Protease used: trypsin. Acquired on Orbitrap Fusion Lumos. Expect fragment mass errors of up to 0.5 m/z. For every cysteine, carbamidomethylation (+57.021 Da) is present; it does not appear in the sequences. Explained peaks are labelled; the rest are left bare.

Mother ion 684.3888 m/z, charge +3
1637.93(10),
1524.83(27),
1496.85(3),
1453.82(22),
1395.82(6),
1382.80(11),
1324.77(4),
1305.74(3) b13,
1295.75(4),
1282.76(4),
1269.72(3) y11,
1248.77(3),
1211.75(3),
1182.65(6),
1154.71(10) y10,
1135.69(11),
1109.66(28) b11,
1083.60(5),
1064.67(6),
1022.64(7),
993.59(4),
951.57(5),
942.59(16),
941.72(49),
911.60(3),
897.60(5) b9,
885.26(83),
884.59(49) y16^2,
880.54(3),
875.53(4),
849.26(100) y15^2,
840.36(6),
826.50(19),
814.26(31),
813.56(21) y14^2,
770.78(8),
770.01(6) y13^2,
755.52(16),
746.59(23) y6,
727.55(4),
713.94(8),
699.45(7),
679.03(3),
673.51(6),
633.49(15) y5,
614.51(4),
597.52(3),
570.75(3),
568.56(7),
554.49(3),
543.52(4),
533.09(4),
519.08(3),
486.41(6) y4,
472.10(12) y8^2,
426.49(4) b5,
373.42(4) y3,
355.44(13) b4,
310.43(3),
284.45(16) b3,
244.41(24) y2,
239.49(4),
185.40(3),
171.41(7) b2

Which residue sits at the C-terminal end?
K = lysine.

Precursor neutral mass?
The calculation (m/z − 1.00728) × 3 returns 2050.145 Da.

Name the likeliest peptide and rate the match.
GLLAASIRDPDPVIFLEPK [very high, 99%]

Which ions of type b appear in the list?
b2, b3, b4, b5, b9, b11 and b13.

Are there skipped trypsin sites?
1, C-terminal to R8.

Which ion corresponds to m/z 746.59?
m/z 746.59 is due to y6, that is, the last 6 residues (IFLEPK), charge 1+.